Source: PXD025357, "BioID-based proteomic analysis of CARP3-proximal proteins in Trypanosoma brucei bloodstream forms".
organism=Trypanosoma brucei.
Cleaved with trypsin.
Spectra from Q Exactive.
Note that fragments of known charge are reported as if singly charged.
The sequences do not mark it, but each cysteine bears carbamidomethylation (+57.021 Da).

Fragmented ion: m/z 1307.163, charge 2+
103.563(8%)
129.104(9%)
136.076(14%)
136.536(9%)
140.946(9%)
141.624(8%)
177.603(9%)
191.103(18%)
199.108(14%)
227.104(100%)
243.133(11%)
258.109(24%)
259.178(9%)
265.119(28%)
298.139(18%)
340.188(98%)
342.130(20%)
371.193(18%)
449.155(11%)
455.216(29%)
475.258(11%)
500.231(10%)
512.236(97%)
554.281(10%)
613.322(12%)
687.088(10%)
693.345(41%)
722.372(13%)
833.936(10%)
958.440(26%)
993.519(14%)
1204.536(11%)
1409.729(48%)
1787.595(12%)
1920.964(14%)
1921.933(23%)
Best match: IEQELDTEIKPIPAEVDPELYTA, good, 90%
Monoisotopic mass: 2612.3109 Da
Share of listed intensity explained: 57%
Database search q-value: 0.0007
Measured neutral mass: 2612.311 Da
Residues whose order the peaks leave open: I1-E2, D6-E8, I9-I12, P13-D17, P18-Y21, T22-A23
Ions assigned:
y2+ +TA 191.103
y6+ 693.345
b2+ +IE 243.133
b3+ +Q 371.193
b4+ +E 500.231
b5+ +L 613.322
b8+ +DTE 958.440
b12+ 1409.729
b17+ 1920.964
internal PAE 298.139
internal PEL 340.188
internal DPE 342.130
internal DPEL 455.216
internal PAEVD 512.236
Imm-Y 136.076